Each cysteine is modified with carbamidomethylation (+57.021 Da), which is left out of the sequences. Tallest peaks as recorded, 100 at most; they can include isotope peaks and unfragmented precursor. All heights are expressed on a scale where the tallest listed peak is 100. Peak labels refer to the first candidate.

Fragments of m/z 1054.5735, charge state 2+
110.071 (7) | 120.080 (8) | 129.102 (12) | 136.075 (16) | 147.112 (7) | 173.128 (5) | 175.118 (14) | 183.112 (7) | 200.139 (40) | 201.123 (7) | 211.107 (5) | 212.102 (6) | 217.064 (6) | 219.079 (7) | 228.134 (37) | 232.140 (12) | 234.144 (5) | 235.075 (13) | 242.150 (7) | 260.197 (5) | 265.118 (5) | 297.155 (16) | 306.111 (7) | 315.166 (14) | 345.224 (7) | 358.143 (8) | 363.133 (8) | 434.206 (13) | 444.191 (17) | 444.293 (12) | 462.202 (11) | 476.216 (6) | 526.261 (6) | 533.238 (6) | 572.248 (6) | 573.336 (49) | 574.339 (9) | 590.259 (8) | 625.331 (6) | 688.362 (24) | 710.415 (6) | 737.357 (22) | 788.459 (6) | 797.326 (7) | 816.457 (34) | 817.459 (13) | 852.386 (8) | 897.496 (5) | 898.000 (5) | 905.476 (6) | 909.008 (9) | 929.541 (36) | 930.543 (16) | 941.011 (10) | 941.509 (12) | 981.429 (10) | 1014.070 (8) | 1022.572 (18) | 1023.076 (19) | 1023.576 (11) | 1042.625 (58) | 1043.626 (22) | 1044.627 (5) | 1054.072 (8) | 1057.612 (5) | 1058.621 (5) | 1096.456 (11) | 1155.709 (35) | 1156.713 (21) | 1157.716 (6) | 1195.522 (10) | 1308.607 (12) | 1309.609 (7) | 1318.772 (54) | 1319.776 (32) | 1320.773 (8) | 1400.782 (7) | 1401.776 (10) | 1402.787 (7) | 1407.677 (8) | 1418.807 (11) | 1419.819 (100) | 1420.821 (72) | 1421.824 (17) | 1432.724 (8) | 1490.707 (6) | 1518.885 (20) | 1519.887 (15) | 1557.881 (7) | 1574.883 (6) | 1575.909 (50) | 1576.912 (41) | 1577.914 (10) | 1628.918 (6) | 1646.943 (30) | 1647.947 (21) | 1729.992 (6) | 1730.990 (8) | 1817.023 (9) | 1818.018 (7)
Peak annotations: 120.080 Imm-F, 175.118 y1, 200.139 a2, 211.107 b2-NH3, 228.134 b2, 232.140 y2, 297.155 b3-H2O, 315.166 b3, 345.224 y3, 444.293 y4, 573.336 y5, 574.339 y5 M+1, 688.362 y6, 816.457 y7, 817.459 y7 M+1, 897.496 y16²⁺, 898.000 y16²⁺ M+1, 929.541 y8, 930.543 y8 M+1, 941.011 y17²⁺, 941.509 y17²⁺ M+1, 1042.625 y9, 1043.626 y9 M+1, 1044.627 y9 M+2, 1155.709 y10, 1156.713 y10 M+1, 1157.716 y10 M+2
First choice: NLSM[Dioxidation]AGVTFIIIKDEVLGR
Conf.: 70%
Close rivals: another sequence or form (prob. 30%)
Neutral mass: 2107.132 Da

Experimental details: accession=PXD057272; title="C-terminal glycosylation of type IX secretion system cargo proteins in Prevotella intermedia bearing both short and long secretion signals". The biological material was derived from Prevotella intermedia ATCC 25611 = DSM 20706. Recorded for this sample: strain: ATCC 25611; medium: brain-heart infusion and tryptic soy broth with hemin, vitamin K and cysteine; time: 24 h growth. The protease here was trypsin. The mass spectrometer was Orbitrap Fusion Lumos.